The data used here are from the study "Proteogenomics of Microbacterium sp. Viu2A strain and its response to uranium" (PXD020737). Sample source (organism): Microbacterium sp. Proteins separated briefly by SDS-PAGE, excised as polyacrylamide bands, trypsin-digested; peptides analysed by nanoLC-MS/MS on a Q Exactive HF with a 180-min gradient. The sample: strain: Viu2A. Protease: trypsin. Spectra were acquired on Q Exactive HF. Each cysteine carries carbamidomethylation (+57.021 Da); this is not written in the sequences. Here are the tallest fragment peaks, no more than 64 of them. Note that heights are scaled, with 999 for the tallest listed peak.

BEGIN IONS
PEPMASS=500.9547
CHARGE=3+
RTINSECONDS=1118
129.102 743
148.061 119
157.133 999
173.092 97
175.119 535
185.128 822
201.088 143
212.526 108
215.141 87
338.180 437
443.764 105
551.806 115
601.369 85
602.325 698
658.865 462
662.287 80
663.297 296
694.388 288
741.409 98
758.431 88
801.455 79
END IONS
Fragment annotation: y1 = 175.119; y6 = 758.431; y7++ = 443.764; y9++ = 551.806; y10++ = 602.325; y11++ = 658.865; y12++ = 694.388; b2 = 185.128; a2 = 157.133; int(IT) = 215.141
Proposed peptide: IAITSEKPQTTRR 0.99
Mods: none; Calculated mass: 1499.8420 Da; Precursor error: +0.2 ppm; Intensity explained: 65%; Cleavages seen: 7 of 12; Neutral mass: 1499.842 Da; Order not shown by the fragments: S5-E6, P8-R12